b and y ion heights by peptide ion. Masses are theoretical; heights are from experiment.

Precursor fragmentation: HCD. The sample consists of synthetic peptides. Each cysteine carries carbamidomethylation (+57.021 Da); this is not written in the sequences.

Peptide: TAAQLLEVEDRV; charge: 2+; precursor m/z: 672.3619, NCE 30
118.09 , 1 y1+
173.09 , 44 b2+
244.13 , 18 b3+
274.19 , 13 y2+
372.19 , 28 b4+
389.21 , 10 y3+
430.23 , 1 y7++
485.27 , 18 b5+
518.26 , 23 y4+
550.80 , 2 y9++
586.32 , 2 y10++
598.36 , 4 b6+
613.82 , 1 b11++
617.33 , 37 y5+
727.40 , 2 b7+
746.37 , 64 y6+
859.45 , 100 y7+
972.54 , 64 y8+
1100.59 , 17 y9+
1171.63 , 19 y10+

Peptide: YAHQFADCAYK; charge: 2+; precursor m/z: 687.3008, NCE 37
147.11 , 100 y1+
235.11 , 7 b2+
310.18 , 84 y2+
372.17 , 92 b3+
381.21 , 23 y3+
417.18 , 9 b7++
500.23 , 35 b4+
541.24 , 64 y4+
570.25 , 21 y9++
647.29 , 18 b5+
656.27 , 27 y5+
718.33 , 15 b6+
727.31 , 34 y6+
833.36 , 15 b7+
874.38 , 64 y7+
993.39 , 10 b8+
1002.43 , 30 y8+
1064.43 , 7 b9+

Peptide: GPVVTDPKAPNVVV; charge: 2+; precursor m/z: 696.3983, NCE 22
155.08 , 9 b2+
217.15 , 43 y2+
254.15 , 14 b3+
353.22 , 27 b4+
454.27 , 12 b5+
538.79 , 7 b11++
569.29 , 24 b6+
588.32 , 100 b12++
637.86 , 88 b13++
823.50 , 42 y8+
865.48 , 7 b9+
938.53 , 11 y9+
1039.58 , 27 y10+
1076.57 , 9 b11+
1138.65 , 8 y11+
1175.64 , 40 b12+

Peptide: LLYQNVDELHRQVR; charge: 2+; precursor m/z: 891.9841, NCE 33
175.12 , 48 y1+
227.18 , 27 b2+
274.19 , 9 y2+
390.24 , 11 b3+
402.25 , 21 y3+
469.27 , 100 y7++
518.30 , 9 b4+
526.78 , 5 y8++
576.32 , 9 y9++
632.34 , 9 b5+
633.34 , 11 y10++
695.41 , 5 y5+
697.37 , 12 y11++
755.39 , 6 b12++
778.90 , 28 y12++
808.49 , 12 y6+
835.44 , 11 y13++
846.44 , 13 b7+
937.53 , 46 y7+
975.48 , 6 b8+
1052.56 , 7 y8+
1265.67 , 5 y10+
1381.72 , 9 b11+
1608.85 , 15 b13+

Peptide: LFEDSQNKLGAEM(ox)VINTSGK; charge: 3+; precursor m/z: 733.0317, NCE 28
147.11 , 2 y1+
204.13 , 6 y2+
261.16 , 61 b2+
291.17 , 8 y3+
390.20 , 10 b3+
392.21 , 10 y4+
433.23 , 5 y8++
481.73 , 2 b8++
497.75 , 4 y9++
505.23 , 8 b4+
506.26 , 26 y5+
533.27 , 1 y10++
561.78 , 2 y11++
566.79 , 2 b10++
592.26 , 3 b5+
602.30 , 3 b11++
618.32 , 2 y12++
619.34 , 30 y6+
666.83 , 4 b12++
682.37 , 9 y13++
718.41 , 20 y7+
720.32 , 2 b6+
739.39 , 17 y14++
740.34 , 8 b13++
789.88 , 3 b14++
803.42 , 11 y15++
834.36 , 2 b7+
846.93 , 29 y16++
865.44 , 16 y8+
904.45 , 50 y17++
962.46 , 5 b8+
968.97 , 100 y18++
994.49 , 9 y9+
1042.50 , 27 y19++
1065.52 , 5 y10+
1075.54 , 4 b9+
1122.55 , 18 y11+
1132.56 , 3 b10+
1203.60 , 3 b11+
1235.63 , 8 y12+
1332.64 , 2 b12+
1477.77 , 1 y14+

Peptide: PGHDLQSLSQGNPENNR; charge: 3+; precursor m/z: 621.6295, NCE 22
175.12 , 4 y1+
315.15 , 40 y5++
324.66 , 3 b6++
368.17 , 7 b7++
372.18 , 10 y6++
403.20 , 7 y3+
424.72 , 8 b8++
464.72 , 9 y8++
468.23 , 12 b9++
508.23 , 17 y9++
532.25 , 27 y4+
532.26 , 27 b10++
560.77 , 16 b11++
608.29 , 5 y11++
617.79 , 73 b12++
629.30 , 100 y5+
648.31 , 15 b6+
730.84 , 6 b14++
735.34 , 13 b7+
743.34 , 13 y6+
800.36 , 32 y7+
848.43 , 16 b8+
928.42 , 9 y8+
935.46 , 9 b9+
1015.46 , 12 y9+

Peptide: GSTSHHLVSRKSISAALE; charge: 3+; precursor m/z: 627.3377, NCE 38
145.06 , 7 b2+
148.06 , 100 y1+
261.14 , 34 y2+
304.13 , 3 b6++
360.67 , 2 b7++
410.21 , 2 b8++
470.20 , 19 b5+
531.30 , 4 y10++
531.78 , 2 b10++
595.82 , 6 b11++
607.26 , 24 b6+
639.34 , 7 b12++
695.88 , 6 b13++
720.34 , 15 b7+
739.40 , 9 b14++
774.92 , 19 b15++
810.43 , 17 b16++
819.41 , 8 b8+
1062.54 , 3 b10+

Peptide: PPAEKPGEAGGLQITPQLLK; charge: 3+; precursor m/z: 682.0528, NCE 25
147.11 , 16 y1+
187.14 , 2 y3++
195.11 , 3 b2+
260.20 , 14 y2+
266.15 , 2 b3+
299.70 , 2 y5++
350.22 , 2 y6++
373.28 , 7 y3+
395.19 , 8 b4+
403.71 , 7 b8++
439.22 , 19 b9++
467.74 , 10 b10++
470.79 , 11 y8++
496.25 , 18 b11++
523.29 , 9 b5+
527.34 , 4 y9++
552.79 , 67 b12++
598.39 , 49 y5+
616.82 , 100 b13++
673.36 , 59 b14++
699.44 , 71 y6+
723.88 , 31 b15++
761.44 , 9 y15++
806.40 , 7 b8+
812.52 , 68 y7+
836.44 , 15 b17++
877.44 , 7 b9+
892.98 , 14 b18++
925.52 , 12 y18++
934.46 , 5 b10+
940.58 , 42 y8+
949.52 , 6 b19++
974.05 , 40 y19++
991.48 , 7 b11+
1104.57 , 13 b12+
1110.69 , 4 y10+
1167.71 , 7 y11+
1232.63 , 4 b13+

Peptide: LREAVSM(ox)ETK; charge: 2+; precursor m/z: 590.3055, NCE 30
147.11 , 43 y1+
248.16 , 100 y2+
270.19 , 7 b2+
377.20 , 8 y3+
399.24 , 4 b3+
402.21 , 6 b7++
466.73 , 7 b8++
470.27 , 8 b4+
517.25 , 10 b9++
524.24 , 4 y4+
533.76 , 4 y9++
569.34 , 38 b5+
611.27 , 16 y5+
656.37 , 18 b6+
710.34 , 4 y6+
781.38 , 4 y7+
803.41 , 19 b7+
910.42 , 13 y8+
932.45 , 62 b8+
1033.50 , 27 b9+

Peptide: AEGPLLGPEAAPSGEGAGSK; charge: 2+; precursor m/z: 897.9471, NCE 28
147.11 , 4 y1+
201.09 , 3 b2+
234.14 , 5 y2+
258.11 , 5 b3+
291.17 , 12 y3+
355.16 , 6 b4+
362.20 , 3 y4+
419.22 , 18 y5+
468.25 , 14 b5+
581.33 , 36 b6+
605.29 , 10 y7+
638.35 , 14 b7+
692.32 , 3 y8+
735.40 , 4 b8+
769.40 , 12 y17++
789.37 , 100 y9+
797.91 , 12 y18++
860.41 , 35 y10+
862.43 , 4 y19++
864.45 , 4 b9+
931.45 , 4 y11+
935.48 , 5 b10+
1006.52 , 17 b11+
1157.54 , 27 y13+
1214.56 , 70 y14+
1327.65 , 12 y15+